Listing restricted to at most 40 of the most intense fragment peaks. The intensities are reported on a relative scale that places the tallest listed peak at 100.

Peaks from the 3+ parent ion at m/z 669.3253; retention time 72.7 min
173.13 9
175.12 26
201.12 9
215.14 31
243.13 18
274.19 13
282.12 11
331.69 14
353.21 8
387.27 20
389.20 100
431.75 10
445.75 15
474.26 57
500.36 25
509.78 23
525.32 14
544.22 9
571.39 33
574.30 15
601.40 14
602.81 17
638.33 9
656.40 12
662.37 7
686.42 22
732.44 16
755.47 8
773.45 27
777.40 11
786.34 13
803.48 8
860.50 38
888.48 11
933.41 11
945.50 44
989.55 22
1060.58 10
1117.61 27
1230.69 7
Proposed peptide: IESGHFDFQGDSDALIVR [99%]
PTMs: none; Formula: C88H132N24O30; Calculated mass: 2004.9541 Da; Mass error: -0.0 ppm; Share of listed intensity explained: 38%; Bonds covered: 12 of 17; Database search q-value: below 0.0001; Residues the ladder does not order: I1-E2, S3-D7
Ions assigned: y(1) = 175.12; a(2) = 215.14; b(2) = 243.13; y(2) = 274.19; internal SGH = 282.12; y(3) = 387.27; y(4) = 500.36; y(5) = 571.39; y(6) = 686.42; y(7) = 773.45; b(7) = 786.34; y(8) = 888.48; b(8) = 933.41; y(9) = 945.50

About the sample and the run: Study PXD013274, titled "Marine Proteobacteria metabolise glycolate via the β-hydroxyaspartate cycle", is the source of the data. The biological source of the sample is Paracoccus denitrificans PD1222. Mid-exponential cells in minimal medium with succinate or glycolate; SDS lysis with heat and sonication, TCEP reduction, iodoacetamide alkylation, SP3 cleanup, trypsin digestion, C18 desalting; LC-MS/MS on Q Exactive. Recorded for this sample: strain: PD1222; material: cells; time: mid-exponential phase; extract: SDS lysate, tryptic peptides (SP3). Proteins were digested with trypsin. Run on Q Exactive.